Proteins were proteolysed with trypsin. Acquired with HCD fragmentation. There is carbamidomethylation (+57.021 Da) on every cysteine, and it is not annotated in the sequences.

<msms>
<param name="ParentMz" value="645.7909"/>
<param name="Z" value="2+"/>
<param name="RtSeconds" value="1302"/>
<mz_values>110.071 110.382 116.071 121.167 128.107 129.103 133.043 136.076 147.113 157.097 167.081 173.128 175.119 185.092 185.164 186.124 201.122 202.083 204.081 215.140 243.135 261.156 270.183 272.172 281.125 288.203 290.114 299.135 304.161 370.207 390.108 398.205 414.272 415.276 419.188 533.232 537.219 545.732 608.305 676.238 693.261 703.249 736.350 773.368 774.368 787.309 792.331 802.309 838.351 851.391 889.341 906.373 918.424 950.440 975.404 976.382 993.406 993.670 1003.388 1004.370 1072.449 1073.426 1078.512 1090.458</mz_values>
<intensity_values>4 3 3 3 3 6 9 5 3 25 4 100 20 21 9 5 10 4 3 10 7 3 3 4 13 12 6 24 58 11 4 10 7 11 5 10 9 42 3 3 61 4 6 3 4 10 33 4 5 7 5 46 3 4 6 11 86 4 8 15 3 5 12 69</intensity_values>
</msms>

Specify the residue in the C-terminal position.
Arginine [R].

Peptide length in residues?
The peptide has 11 residues.

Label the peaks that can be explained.
173.128 a2+, 993.406 y8+, 1090.458 y9+, 693.261 y5+, 304.161 y2+, 906.373 y7+, 545.732 y9++, 792.331 y6+, 157.097 int PS-CO, 299.135 int PSN, 185.092 int PS, 175.119 y1+, 281.125 int PSN-H2O, 976.382 y8-NH3+, 201.122 b2+, 398.205 int PSNV, 533.232 y4+, 133.043 immonium C(cam), 537.219 y9-NH3++, 419.188 y3+, 1073.426 y9-NH3+, 889.341 y7-NH3+, 167.081 int PS-H2O, 390.108 int CND, 202.083 int SN, 1072.449 y9-H2O+, 676.238 y5-NH3+, 270.183 a3+

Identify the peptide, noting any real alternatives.
SLPSNVCNDER, probability 99%

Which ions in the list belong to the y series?
y1, y2, y3, y4, y5, y6, y7, y8 and y9.

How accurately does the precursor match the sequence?
The error is +0.2 ppm, given a calculated m/z of 645.7908.